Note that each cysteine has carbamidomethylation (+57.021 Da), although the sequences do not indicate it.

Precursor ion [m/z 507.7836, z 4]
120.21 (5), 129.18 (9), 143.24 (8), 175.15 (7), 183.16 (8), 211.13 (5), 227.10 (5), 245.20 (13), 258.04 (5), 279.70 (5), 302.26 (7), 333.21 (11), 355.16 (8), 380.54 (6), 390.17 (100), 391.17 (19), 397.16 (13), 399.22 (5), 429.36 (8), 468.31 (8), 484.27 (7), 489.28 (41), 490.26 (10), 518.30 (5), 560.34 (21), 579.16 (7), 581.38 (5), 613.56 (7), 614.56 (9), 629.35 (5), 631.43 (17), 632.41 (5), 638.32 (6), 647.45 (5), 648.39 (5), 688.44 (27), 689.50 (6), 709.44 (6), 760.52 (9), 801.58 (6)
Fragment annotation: 175.15 -> y1 +R; 333.21 -> y3 +AS; 390.17 -> y4 +G; 489.28 -> y5 +V; 560.34 -> y6 +A; 688.44 -> y8 +GA; 801.58 -> y9 +L; 518.30 -> b4; 760.52 -> b6 +IE; 429.36 -> b7 2+ +P; 614.56 -> b11 2+; 245.20 -> y2-NH3 or y5 2+; 631.43 -> y7 or b5; 391.17 -> y4 isotope; 490.26 -> y5 isotope; 689.50 -> y8 isotope
Match: FKELIEPLADALGAAVGASR
Conf.: high, 99%
Formula: C91H150N24O28; Monoisotopic mass: 2027.1051 Da; Intensity explained: 67%; Cleavages seen: 10 of 19; Precursor neutral mass: 2027.105 Da; Stretches of unproven order: F1-L4, I5-E6, L8-A11, G13-A14, A18-S19

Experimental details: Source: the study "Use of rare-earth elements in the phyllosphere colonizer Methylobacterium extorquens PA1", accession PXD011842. The sample was prepared from Methylorubrum extorquens PA1. Conditions of this sample: strain: PA1; material: bacterial cells. Digestion enzyme: trypsin. The peptide ions were fragmented by HCD; the mass spectrometer was Orbitrap Fusion. The fragment scans are low resolution (about ±0.5 m/z).